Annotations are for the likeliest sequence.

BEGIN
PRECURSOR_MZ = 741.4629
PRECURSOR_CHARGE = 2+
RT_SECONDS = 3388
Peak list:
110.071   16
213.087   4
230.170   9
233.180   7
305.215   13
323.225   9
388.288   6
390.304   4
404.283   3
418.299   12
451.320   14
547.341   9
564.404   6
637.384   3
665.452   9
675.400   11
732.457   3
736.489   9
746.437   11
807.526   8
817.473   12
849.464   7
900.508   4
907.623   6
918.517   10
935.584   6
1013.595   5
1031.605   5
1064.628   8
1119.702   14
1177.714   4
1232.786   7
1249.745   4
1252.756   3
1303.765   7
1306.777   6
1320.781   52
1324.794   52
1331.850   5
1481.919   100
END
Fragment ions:
- 451.320: y1
- 564.404: y2
- 665.452: y3
- 736.489: y4
- 807.526: y5
- 935.584: y6
- 1064.628: y7
- 418.299: b1
- 547.341: b2
- 675.400: b3
- 746.437: b4
- 817.473: b5
- 918.517: b6
- 1031.605: b7
- 900.508: b6-18
- 1013.595: b7-18
- 390.304: a1
- 732.457: precursor-18^2
- 1481.919: precursor
- 305.215: tag ion
Putative peptide: [TMTpro]-LEQAATLK[TMTpro], probability 0.99
Modifications: a TMTpro tag on the N-terminus and a TMTpro tag on K8
Formula: C54[13C]14H118N12[15N]4O19
Theoretical neutral mass: 1480.9110 Da
Intensity explained: 54%
Protein's organism: Rattus norvegicus
Neutral mass: 1480.911 Da
Residues the ladder does not order: none

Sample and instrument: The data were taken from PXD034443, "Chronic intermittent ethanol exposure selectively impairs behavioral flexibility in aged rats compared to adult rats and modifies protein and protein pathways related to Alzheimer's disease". The sample was obtained from Rattus norvegicus. Experimental condition: material: hippocampus; time: aged (70 weeks old at start); tmt mix: ethanol gavage and water gavage rats; fraction: 7. The enzyme used for digestion was trypsin. Instrument | Q Exactive HF.